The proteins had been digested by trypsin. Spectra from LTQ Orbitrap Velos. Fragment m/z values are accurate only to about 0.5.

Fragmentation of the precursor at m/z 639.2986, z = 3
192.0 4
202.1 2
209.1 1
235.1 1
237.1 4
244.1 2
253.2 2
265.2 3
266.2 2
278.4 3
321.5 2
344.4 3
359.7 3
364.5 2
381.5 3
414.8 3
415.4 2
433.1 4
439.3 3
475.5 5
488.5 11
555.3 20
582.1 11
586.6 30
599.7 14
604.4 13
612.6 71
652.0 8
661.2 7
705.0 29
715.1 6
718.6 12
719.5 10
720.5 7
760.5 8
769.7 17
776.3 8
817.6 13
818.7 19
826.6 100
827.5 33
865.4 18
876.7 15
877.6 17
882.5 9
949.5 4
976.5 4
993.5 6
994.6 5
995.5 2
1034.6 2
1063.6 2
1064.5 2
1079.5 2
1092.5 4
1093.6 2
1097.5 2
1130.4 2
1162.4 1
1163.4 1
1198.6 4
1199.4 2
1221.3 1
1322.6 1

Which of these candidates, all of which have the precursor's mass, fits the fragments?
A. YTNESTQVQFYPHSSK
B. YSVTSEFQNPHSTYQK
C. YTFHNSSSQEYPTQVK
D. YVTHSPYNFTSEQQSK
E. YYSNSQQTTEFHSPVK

Answer: A (YTNESTQVQFYPHSSK).

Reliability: 99%
What each peak is: 555.3 = y5; 278.4 = y5++; 718.6 = y6; 359.7 = y6++; 865.4 = y7; 993.5 = y8; 1092.5 = y9; 661.2 = y11++; 705.0 = y12++; 769.7 = y13++; 826.6 = y14++; 265.2 = b2; 1198.6 = b10; 599.7 = b10++; 976.5 = y8-NH3; 488.5 = y8-H2O++; 760.5 = y13-H2O++; 817.6 = y14-H2O++; 237.1 = a2; 1093.6 = y9 13C; 1199.4 = b10 13C